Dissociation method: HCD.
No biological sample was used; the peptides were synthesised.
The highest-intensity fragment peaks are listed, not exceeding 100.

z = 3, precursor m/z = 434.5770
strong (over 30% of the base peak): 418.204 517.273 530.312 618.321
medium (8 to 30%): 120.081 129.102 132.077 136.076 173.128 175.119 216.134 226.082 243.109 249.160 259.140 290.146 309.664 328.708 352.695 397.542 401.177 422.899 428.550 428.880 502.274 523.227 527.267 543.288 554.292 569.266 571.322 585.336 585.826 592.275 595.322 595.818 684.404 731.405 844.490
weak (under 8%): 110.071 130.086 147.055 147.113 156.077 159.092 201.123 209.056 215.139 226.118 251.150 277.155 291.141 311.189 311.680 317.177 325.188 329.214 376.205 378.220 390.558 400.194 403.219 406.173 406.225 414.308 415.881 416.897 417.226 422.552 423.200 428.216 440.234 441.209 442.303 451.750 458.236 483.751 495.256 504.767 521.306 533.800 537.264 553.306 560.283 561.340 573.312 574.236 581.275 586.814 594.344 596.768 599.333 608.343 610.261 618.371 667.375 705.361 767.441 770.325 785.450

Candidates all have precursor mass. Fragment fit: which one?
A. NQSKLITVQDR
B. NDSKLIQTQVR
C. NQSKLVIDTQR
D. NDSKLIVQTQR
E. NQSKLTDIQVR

A, namely NQSKLITVQDR.

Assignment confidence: 0.99
Interpreted peaks:
175.119 → y1
290.146 → y2
418.204 → y3
517.273 → y4
259.140 → y4²⁺
618.321 → y5
309.664 → y5²⁺
731.405 → y6
844.490 → y7
530.312 → y9²⁺
594.344 → y10²⁺
243.109 → b2
458.236 → b4
571.322 → b5
684.404 → b6
785.450 → b7
400.194 → y3-H2O
401.177 → y3-NH3
521.306 → y9-H2O²⁺
585.336 → y10-H2O²⁺
585.826 → y10-NH3²⁺
226.082 → b2-NH3
441.209 → b4-NH3
553.306 → b5-H2O
554.292 → b5-NH3
277.155 → b5-H2O²⁺
667.375 → b6-NH3
767.441 → b7-H2O
173.128 → internal-TV-CO
201.123 → internal-TV
215.139 → internal-IT
216.134 → internal-SK
442.303 → internal-SKLI